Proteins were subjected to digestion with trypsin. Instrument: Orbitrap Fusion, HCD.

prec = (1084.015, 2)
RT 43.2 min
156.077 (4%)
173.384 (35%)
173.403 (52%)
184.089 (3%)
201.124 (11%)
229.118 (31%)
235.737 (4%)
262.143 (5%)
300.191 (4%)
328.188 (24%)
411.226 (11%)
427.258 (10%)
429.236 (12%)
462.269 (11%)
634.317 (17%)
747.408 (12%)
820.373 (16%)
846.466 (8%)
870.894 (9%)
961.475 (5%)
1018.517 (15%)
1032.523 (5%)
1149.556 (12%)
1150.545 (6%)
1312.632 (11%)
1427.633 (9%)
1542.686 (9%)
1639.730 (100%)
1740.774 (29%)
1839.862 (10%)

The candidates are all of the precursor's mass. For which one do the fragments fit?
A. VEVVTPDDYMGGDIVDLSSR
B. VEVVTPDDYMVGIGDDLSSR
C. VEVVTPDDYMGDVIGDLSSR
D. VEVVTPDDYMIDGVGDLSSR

Candidate C, VEVVTPDDYMGDVIGDLSSR. The b and y ion matches total 14 for A, 14 for B, 17 for C and 15 for D.

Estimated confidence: near certain, 99%
Ion assignments: 201.124 a2; 229.118 b2; 300.191 a3; 328.188 b3; 427.258 b4; 429.236 int EVVT; 462.269 y4; 634.317 y6; 747.408 y7; 820.373 y15++; 846.466 y8; 870.894 y16++; 1018.517 y10; 1149.556 y11; 1312.632 y12; 1427.633 y13; 1542.686 y14; 1639.730 y15; 1740.774 y16; 1839.862 y17